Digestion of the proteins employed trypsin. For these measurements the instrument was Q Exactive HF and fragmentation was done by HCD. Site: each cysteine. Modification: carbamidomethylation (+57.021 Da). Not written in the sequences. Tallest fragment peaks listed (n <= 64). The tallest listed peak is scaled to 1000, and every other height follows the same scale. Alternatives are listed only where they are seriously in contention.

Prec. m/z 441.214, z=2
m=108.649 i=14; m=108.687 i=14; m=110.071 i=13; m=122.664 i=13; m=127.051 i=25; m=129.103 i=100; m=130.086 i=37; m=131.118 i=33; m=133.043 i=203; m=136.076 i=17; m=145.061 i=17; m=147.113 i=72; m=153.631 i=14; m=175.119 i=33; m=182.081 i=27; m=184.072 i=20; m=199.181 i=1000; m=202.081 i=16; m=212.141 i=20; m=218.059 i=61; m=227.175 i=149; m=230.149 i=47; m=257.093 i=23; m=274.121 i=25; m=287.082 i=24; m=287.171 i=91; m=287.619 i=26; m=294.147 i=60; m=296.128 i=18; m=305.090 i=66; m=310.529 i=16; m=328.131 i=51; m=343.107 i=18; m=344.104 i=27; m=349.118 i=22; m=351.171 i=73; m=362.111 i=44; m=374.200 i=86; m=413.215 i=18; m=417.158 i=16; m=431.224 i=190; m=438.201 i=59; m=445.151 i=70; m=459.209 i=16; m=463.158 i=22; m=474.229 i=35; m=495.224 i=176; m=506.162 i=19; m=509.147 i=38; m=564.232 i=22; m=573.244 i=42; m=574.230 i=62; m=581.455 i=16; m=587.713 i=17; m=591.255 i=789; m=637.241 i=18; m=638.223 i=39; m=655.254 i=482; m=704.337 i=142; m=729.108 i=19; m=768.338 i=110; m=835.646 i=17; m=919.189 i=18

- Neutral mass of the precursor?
  880.413 Da = 2 × (m/z − 1.00728).

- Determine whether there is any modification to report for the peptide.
  Yep: oxidation on M7.

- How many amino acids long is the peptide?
  Peptide length = 8 residues.

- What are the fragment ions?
  internal GS-18 at 127.051, y1-18 at 129.103, y1-17 at 130.086, C(cam) immonium at 133.043, internal GS at 145.061, y1 at 147.113, internal GSG-18 at 184.072, a2 at 199.181, internal GSG at 202.081, internal CG at 218.059, b2 at 227.175, y2-64 at 230.149, internal IC at 274.121, internal CGS-18 at 287.082, y3-64 at 287.171, y2 at 294.147, internal CGS at 305.090, y6^2 at 328.131, internal GSGM[Oxidation] at 349.118, y3 at 351.171, internal CGSG at 362.111, y4-64 at 374.200, y5-64 at 431.224, y4 at 438.201, y5 at 495.224, y6-64 at 591.255, y6-18 at 637.241, y6-17 at 638.223, y6 at 655.254, y7-64 at 704.337, y7 at 768.338

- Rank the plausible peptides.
  IICGSGM[Oxidation]K - 99%

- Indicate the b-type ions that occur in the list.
  b2.

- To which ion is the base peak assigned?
  The peak at m/z 199.181 belongs to a2, i.e. the first 2 residues (II), charge 1+, minus CO.

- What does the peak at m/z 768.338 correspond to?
  m/z 768.338 represents y7, namely the last 7 residues (ICGSGMK), charge 1+.